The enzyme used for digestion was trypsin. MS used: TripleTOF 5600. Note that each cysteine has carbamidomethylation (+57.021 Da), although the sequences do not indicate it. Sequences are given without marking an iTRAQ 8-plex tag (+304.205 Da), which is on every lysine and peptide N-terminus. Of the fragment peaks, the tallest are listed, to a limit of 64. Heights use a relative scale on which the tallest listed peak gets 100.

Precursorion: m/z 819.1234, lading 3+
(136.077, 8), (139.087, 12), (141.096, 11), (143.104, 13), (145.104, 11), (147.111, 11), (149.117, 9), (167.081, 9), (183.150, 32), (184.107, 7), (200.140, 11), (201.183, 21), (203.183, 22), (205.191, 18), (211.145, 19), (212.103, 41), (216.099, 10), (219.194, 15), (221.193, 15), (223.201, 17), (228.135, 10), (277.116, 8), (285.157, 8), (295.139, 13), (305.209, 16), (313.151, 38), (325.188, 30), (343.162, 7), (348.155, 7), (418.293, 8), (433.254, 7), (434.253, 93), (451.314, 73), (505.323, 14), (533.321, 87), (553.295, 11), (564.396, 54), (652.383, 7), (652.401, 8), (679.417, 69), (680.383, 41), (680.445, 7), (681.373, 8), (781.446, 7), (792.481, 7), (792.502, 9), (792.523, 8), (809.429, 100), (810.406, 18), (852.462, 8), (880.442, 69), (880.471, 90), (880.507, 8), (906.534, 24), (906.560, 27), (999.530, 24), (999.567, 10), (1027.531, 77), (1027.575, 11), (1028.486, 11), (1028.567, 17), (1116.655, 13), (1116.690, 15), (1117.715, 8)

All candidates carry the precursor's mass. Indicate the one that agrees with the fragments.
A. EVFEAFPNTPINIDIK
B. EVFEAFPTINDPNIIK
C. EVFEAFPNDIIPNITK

EVFEAFPNTPINIDIK, option A. b and y ions matched in the spectrum: 12 for A, 8 for B and 7 for C.

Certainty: firm, 99%
Fragment ions: 183.15: internal PI-CO, 184.11: internal PN-CO, 200.14: internal IN-CO, 211.15: internal PI, 212.10: internal PN, 228.14: internal IN, 277.12: internal FE, 295.14: internal PNT-H2O, 305.21: tag ion, 313.15: internal PNT, 325.19: internal PIN, 348.16: internal FEA, 434.25: b1, 451.31: y1, 505.32: a2, 533.32: b2, 553.30: internal PINID, 564.40: y2, 652.40: a3, 679.42: y3, 680.38: b3, 792.52: y4, 809.43: b4, 880.47: b5, 906.56: y5, 1027.53: b6, 1116.69: y7